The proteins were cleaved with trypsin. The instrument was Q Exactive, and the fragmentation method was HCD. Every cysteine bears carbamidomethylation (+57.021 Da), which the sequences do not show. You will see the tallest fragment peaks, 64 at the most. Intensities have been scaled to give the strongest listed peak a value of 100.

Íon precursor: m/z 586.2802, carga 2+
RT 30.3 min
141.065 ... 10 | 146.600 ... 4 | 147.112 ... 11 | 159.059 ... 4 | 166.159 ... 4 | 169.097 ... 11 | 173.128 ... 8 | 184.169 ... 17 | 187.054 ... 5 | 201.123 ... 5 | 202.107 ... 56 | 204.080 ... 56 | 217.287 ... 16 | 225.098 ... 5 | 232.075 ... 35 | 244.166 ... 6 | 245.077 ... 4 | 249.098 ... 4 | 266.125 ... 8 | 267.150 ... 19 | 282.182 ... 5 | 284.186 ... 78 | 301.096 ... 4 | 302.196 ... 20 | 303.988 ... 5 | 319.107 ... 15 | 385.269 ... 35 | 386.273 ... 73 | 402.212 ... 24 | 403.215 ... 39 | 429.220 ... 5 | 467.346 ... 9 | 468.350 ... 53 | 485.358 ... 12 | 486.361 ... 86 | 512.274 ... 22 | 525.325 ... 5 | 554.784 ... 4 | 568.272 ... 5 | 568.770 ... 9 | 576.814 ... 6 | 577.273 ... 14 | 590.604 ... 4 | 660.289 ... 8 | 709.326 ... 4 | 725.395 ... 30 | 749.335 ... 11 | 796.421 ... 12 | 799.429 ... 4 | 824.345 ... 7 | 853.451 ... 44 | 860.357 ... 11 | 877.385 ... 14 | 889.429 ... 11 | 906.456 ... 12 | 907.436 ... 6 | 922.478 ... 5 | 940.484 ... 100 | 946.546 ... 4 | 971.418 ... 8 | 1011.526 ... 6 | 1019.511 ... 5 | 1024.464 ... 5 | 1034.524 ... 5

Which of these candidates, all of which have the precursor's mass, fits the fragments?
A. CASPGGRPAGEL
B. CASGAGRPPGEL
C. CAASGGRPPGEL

B, which is CASGAGRPPGEL.

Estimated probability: 99%
Ion assignments:
512.274  y5
725.395  y7
796.421  y8
853.451  y9
940.484  y10
1011.526  y11
232.075  b2
319.107  b3
660.289  b7
922.478  y10-H2O
301.096  b3-H2O
204.080  a2
577.273  p-H2O^2+